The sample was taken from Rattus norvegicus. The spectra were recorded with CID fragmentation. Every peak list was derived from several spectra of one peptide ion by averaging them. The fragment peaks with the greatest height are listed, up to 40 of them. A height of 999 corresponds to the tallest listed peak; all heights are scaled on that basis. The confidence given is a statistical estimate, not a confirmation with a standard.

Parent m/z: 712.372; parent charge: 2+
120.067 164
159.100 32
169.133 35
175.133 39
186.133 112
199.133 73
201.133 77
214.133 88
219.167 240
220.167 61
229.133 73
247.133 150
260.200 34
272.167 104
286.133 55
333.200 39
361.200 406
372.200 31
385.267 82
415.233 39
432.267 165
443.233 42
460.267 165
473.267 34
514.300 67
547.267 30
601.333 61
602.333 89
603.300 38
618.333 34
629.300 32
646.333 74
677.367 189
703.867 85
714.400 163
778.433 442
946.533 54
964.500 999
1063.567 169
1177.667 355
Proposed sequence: FVNVWTYELPR, very strong
PTMs: none | Cleavages seen: 7 of 10 | Species: Rattus norvegicus | Order not fixed by the main ion series: F1-N3, P10-R11
Annotation:
120.067 164 ?
159.100 32 ?
169.133 35 ?
175.133 39 ?
186.133 112 ?
199.133 73 ?
201.133 77 ?
214.133 88 ?
219.167 240 ?
220.167 61 ?
229.133 73 b2-H2O
247.133 150 ?
260.200 34 ?
272.167 104 y2
286.133 55 ?
333.200 39 a3
361.200 406 b3
372.200 31 ?
385.267 82 y3
415.233 39 ?
432.267 165 a4
443.233 42 b4-NH3
460.267 165 b4
473.267 34 ?
514.300 67 y4
547.267 30 ?
601.333 61 ?
602.333 89 ?
603.300 38 ?
618.333 34 ?
629.300 32 b5-NH3
646.333 74 b5
677.367 189 y5
703.867 85 prec-NH3++
714.400 163 ?
778.433 442 y6
946.533 54 ?
964.500 999 y7
1063.567 169 y8
1177.667 355 ?